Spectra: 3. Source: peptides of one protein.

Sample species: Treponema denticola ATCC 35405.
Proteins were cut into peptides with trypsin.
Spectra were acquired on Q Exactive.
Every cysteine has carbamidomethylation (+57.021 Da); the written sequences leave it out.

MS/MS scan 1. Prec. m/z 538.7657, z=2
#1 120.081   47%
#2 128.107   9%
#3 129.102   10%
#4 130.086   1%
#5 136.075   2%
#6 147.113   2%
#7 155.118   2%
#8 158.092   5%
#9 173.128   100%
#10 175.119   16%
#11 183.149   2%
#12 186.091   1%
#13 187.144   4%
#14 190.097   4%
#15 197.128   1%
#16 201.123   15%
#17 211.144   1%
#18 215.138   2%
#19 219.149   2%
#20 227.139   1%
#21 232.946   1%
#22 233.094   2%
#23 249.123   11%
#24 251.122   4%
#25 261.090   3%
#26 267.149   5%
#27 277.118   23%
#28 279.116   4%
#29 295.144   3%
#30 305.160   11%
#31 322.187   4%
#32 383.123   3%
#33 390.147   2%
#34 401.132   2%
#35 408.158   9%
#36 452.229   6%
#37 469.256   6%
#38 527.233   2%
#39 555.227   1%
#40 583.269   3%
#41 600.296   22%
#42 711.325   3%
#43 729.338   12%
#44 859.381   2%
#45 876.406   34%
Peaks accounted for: imm. F (120.081) | y1-17 (158.092) | a2 (173.128) | y1 (175.119) | b2 (201.123) | internal EM-28 (233.094) | internal FE-28 (249.123) | internal MF-28 (251.122) | internal EM (261.090) | internal FF-28 (267.149) | internal FE (277.118) | internal MF (279.116) | internal FF (295.144) | y2-17 (305.160) | y2 (322.187) | internal FEM-18 (390.147) | internal FEM (408.158) | y3-17 (452.229) | y3 (469.256) | internal FEMF (555.227) | y4-17 (583.269) | y4 (600.296) | y5-18 (711.325) | y5 (729.338) | y6-17 (859.381) | y6 (876.406)
Possible peptides:
* TVFEMFFR, probability 99%

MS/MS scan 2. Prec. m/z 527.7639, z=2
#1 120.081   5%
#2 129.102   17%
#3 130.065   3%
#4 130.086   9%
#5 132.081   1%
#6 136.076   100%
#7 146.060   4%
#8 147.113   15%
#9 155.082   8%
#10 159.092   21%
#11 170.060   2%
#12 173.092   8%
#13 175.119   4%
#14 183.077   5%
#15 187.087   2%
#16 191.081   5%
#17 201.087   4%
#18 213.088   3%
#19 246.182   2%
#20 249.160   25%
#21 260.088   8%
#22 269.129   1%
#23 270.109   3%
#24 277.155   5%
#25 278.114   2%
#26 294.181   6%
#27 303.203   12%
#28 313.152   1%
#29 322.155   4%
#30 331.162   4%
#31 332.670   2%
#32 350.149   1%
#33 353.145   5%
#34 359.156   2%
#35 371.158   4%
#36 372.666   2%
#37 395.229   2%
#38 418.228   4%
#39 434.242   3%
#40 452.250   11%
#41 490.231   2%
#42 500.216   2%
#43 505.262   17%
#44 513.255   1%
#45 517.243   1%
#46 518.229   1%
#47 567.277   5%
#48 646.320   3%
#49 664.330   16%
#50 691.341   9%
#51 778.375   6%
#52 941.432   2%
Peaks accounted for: imm. F (120.081) | y1-18 (129.102) | y1-17 (130.086) | imm. Y (136.076) | y1 (147.113) | internal PD (213.088) | a2 (249.160) | internal PDG (270.109) | b2 (277.155) | internal YN (278.114) | y2 (294.181) | y6^2 (332.670) | internal PDGT (371.158) | y3 (395.229) | y4-18 (434.242) | y4 (452.250) | y5 (567.277) | y6-18 (646.320) | y6 (664.330) | y7 (778.375) | y8 (941.432)
Possible peptides:
* LYNPDGTFK, probability 99%
Probably co-isolated: EAYWSDGVK, charge 2, m/z 527.75; its peaks: b2 (201.087) | y2 (246.182) | y3 (303.203) | y4 (418.228) | y5 (505.262) | y6 (691.341)

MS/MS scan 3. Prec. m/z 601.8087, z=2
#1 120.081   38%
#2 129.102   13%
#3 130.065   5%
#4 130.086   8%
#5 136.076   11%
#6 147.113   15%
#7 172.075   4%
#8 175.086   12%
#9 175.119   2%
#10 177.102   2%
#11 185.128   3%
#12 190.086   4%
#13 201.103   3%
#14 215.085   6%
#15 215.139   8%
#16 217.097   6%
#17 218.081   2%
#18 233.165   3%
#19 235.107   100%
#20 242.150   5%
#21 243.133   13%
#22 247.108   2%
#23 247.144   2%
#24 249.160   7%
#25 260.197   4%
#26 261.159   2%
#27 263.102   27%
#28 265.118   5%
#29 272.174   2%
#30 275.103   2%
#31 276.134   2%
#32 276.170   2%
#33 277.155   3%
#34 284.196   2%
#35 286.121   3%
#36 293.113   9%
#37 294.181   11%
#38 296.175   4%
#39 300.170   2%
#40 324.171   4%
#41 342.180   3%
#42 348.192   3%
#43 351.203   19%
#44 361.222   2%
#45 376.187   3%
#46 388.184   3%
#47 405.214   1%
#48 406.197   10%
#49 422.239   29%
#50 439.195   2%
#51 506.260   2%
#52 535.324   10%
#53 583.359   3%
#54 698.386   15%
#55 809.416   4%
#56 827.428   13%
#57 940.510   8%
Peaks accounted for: imm. F (120.081) | y1-18 (129.102) | y1-17 (130.086) | imm. Y (136.076) | y1 (147.113) | internal IA (185.128) | internal LE-28 (215.139) | internal FL-28 (233.165) | a2 (235.107) | internal IAG (242.150) | internal LE (243.133) | internal FL (261.159) | b2 (263.102) | internal EY-28 (265.118) | internal EY-18 (275.103) | internal AGF (276.134) | y2-18 (276.170) | y2-17 (277.155) | internal EY (293.113) | y2 (294.181) | a3 (348.192) | y3 (351.203) | b3 (376.187) | internal LEY-18 (388.184) | y4-17 (405.214) | internal LEY (406.197) | y4 (422.239) | y5 (535.324) | y6 (698.386) | y7-18 (809.416) | y7 (827.428) | y8 (940.510)
Possible peptides:
* DFLEYIAGFK, probability 99%

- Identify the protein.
  Nicotinate phosphoribosyltransferase (TDE_0174, Q73RB7).

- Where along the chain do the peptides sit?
  TVFEMFFR (28-35), DFLEYIAGFK (78-87), LYNPDGTFK (363-371).

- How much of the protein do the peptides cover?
  27 of 478 residues covered (6%).